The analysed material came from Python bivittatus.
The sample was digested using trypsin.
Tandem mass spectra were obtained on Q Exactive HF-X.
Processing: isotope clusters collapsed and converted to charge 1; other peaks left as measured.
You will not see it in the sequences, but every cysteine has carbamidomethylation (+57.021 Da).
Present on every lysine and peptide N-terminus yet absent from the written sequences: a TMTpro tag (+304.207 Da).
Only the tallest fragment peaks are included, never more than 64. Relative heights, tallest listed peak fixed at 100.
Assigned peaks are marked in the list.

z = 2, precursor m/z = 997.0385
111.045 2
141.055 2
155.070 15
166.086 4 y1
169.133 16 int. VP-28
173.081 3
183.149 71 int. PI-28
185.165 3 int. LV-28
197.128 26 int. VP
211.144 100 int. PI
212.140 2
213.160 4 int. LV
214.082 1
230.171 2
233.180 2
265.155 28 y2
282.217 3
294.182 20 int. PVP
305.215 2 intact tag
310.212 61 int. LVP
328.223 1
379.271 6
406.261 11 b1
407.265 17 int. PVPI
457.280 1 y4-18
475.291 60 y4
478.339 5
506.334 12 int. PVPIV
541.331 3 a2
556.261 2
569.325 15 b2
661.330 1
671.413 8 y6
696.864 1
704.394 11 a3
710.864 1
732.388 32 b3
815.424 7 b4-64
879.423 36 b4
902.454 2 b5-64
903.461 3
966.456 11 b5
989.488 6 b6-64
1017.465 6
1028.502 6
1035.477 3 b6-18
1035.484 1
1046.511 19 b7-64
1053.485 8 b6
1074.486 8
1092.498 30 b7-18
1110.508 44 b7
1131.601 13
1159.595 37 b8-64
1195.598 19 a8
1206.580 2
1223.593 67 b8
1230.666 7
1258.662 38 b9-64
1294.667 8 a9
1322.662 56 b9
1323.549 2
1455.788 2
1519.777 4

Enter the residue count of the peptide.
A total of 15 residues.

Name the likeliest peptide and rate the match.
TYYM[Oxidation]SSGLVPVPIVF - very strong, 99%

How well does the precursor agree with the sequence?
The calculated value is m/z 997.0374, and the resulting error is +1.1 ppm.